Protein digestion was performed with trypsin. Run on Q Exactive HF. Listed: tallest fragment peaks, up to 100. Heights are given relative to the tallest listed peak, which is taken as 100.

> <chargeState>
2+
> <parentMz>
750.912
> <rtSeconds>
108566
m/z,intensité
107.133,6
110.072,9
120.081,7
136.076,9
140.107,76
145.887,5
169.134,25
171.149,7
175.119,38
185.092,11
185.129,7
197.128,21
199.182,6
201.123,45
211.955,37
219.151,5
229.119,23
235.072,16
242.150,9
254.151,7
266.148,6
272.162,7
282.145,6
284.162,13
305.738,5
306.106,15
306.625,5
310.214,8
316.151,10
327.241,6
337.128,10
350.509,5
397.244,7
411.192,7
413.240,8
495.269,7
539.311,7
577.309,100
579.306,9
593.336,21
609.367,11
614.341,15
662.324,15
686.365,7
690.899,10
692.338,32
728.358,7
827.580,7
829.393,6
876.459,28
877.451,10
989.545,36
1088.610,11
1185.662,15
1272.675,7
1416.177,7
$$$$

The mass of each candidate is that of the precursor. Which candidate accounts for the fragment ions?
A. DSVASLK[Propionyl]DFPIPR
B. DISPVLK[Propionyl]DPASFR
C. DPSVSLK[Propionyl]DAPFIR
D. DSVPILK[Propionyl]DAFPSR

B fits best. b and y ions that find a matching peak: 1 for A, 10 for B, 1 for C and 6 for D.

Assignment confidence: highly likely
Assigned peaks:
120.081 → imm(F)
169.134 → internal PV-28
175.119 → y1
185.092 → internal SP
197.128 → internal PV
201.123 → a2
229.119 → b2
266.148 → internal SPV-18
284.162 → internal SPV
310.214 → internal PVL
316.151 → b3
397.244 → internal ISPV
413.240 → internal LK[Propionyl]D
577.309 → y5
593.336 → y10^2+
692.338 → y6
876.459 → y7
989.545 → y8
1088.610 → y9
1185.662 → y10